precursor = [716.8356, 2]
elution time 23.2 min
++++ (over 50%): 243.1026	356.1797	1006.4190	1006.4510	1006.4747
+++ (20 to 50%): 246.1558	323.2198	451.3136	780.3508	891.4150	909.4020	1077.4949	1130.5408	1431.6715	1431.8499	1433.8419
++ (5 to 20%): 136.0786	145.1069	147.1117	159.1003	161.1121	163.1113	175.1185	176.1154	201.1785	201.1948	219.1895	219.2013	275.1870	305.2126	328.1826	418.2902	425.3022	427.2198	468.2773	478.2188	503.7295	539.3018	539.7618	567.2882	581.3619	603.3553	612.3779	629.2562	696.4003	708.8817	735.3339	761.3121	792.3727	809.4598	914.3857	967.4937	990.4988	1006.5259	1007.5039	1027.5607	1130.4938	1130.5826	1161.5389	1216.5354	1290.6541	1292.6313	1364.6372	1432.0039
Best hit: (+42.01)-AELAPEGSQFDAR
Posterior probability: 99%
Could also be: n/a
Elemental formula: C61H93N17O23; Calculated mass: 1431.6630 Da; Precursor mass error: -4.4 ppm; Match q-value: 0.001; Observed mass: 1431.657 Da; Order taken from the database: A1-L3, G7-D11
Ion assignments:
| m/z | ion |
|---|---|
| 1006.4510 | y9 |
| 356.1797 | b3 |
| 780.3508 | y7 |
| 246.1558 | y2 |
| 909.4020 | y8 |
| 1077.4949 | y10 |
| 328.1826 | a3 |
| 427.2198 | b4 |
| 175.1185 | y1 |
| 503.7295 | y9^2 |

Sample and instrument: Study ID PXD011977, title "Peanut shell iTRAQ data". Biological source: Arachis hypogaea. Conditions of this sample: run type: fraction series; material: shell; extract: high-pH reversed-phase peptide fraction; itraq channels: mixed treatment conditions. The peptides come from proteins digested with trypsin. Source instrument: TripleTOF 5600.